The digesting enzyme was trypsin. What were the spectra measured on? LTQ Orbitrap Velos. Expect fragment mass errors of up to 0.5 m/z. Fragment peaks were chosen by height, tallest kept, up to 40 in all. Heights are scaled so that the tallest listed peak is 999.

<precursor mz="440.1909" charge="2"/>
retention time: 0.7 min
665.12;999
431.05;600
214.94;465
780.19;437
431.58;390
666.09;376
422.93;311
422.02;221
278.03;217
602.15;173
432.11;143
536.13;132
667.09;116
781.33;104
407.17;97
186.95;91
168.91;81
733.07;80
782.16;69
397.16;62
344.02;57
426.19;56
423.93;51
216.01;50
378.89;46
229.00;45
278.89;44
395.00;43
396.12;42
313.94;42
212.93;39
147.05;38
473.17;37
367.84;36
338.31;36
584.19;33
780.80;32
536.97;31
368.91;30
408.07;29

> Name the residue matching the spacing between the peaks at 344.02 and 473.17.
The gap is 129.15, which matches glutamate (E), residue mass 129.04.

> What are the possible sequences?
VDEEEMK, 99%

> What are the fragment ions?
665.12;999 [y5]
431.05;600 [p-H2O++]
214.94;465 [b2]
780.19;437 [y6]
431.58;390 [?]
666.09;376 [y5 isotope]
422.93;311 [?]
422.02;221 [?]
278.03;217 [y2]
602.15;173 [b5]
432.11;143 [?]
536.13;132 [y4]
667.09;116 [?]
781.33;104 [?]
407.17;97 [y3]
186.95;91 [a2]
168.91;81 [?]
733.07;80 [b6]
782.16;69 [?]
397.16;62 [?]
344.02;57 [b3]
426.19;56 [?]
423.93;51 [?]
216.01;50 [?]
378.89;46 [?]
229.00;45 [?]
278.89;44 [?]
395.00;43 [?]
396.12;42 [?]
313.94;42 [?]
212.93;39 [?]
147.05;38 [y1]
473.17;37 [b4]
367.84;36 [?]
338.31;36 [?]
584.19;33 [b5-H2O]
780.80;32 [?]
536.97;31 [y4 isotope]
368.91;30 [?]
408.07;29 [y3 isotope]

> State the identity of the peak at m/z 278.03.
The peak at m/z 278.03 comes from y2, that is, the last 2 residues (MK), charge 1+.